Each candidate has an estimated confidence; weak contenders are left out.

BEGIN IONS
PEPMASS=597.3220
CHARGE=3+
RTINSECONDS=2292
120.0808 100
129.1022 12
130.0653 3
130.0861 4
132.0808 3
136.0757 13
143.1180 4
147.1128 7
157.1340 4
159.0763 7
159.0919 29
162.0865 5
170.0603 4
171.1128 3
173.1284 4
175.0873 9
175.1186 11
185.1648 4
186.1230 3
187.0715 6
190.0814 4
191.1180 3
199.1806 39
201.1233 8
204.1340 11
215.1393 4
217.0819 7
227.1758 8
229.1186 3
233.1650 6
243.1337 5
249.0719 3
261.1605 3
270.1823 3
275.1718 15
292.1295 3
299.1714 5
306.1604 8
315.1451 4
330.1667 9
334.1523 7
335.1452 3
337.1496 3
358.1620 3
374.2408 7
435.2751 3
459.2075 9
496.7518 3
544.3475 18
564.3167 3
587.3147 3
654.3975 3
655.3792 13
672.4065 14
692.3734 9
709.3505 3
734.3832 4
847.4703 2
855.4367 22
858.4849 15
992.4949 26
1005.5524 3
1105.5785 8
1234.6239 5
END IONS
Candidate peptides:
#1 IITDLEIHYQEFLR (very strong, 99%)
PTMs: none
Formula: C83H128N20O24
Calculated mass: 1788.9410 Da
Explained intensity: 54%
Bond coverage: 9 of 13
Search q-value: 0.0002
Organism: Gallus gallus
Matched peaks:
| m/z | ion |
|---|---|
| 120.0808 | imm F |
| 136.0757 | imm Y |
| 175.1186 | y1 |
| 199.1806 | a2 |
| 201.1233 | internal-DL-CO |
| 215.1393 | internal-IT |
| 217.0819 | internal-TD |
| 227.1758 | b2 |
| 229.1186 | internal-DL |
| 233.1650 | internal-FL-CO |
| 243.1337 | internal-LE |
| 261.1605 | internal-FL |
| 292.1295 | internal-YQ |
| 330.1667 | internal-ITD |
| 358.1620 | internal-DLE |
| 435.2751 | y3 |
| 459.2075 | internal-TDLE |
| 496.7518 | y7++ |
| 564.3167 | y4 |
| 692.3734 | y5 |
| 855.4367 | y6 |
| 992.4949 | y7 |
| 1105.5785 | y8 |
| 1234.6239 | y9 |
Probably co-isolated: DAFWQGLVAGK (2+, m/z 596.31): y1 147.1128, b2 187.0715, y2 204.1340, y3 275.1718, y4 374.2408, y6 544.3475, y7 672.4065, y8 858.4849, y9 1005.5524

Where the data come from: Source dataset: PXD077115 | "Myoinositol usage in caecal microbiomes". Sample species: Gallus gallus. The proteins were cleaved with trypsin. Precursors were fragmented using HCD; instrument: Q Exactive HF.